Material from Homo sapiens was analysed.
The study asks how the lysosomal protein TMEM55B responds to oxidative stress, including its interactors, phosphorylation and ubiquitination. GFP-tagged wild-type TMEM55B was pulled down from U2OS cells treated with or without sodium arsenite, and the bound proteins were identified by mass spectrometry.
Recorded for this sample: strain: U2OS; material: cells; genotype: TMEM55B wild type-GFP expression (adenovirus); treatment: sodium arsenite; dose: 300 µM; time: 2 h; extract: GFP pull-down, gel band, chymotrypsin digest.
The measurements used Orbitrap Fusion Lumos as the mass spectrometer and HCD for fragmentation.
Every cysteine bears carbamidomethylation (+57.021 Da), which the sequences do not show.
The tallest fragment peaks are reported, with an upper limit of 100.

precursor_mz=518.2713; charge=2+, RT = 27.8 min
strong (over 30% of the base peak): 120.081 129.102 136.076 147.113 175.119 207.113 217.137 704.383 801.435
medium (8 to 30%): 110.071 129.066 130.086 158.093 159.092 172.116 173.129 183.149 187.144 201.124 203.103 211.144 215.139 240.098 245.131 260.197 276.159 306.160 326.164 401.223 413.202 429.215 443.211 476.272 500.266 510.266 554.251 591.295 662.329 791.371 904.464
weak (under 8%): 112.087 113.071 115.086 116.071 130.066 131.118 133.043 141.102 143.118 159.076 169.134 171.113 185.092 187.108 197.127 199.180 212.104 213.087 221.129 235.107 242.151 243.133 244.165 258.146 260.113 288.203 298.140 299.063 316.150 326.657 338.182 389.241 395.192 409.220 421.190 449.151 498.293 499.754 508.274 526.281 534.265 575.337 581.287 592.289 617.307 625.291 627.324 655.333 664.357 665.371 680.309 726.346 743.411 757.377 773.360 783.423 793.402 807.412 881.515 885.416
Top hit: AYPLDSLEK (99%)
Modified residues: none
Chemical formula: C47H74N10O16
Calculated monoisotopic mass: 1034.5284 Da
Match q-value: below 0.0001
Protein's organism: Homo sapiens
Measured neutral mass: 1034.528 Da
Residues the ladder does not order: A1-Y2
Marked peaks: y1-H2O+ 129.102, y1-NH3+ 130.086, imm. Y 136.076, y1+ 147.113, a2+ 207.113, b2+ 235.107, y2-H2O+ 258.146, y2+ 276.159, LDS-H2O internal 298.140, LDS internal 316.150, y3+ 389.241, y7++ 401.223, PLDS internal 413.202, y4+ 476.272, y5+ 591.295, PLDSLE internal 655.333, y6+ 704.383, y7-H2O+ 783.423, y7+ 801.435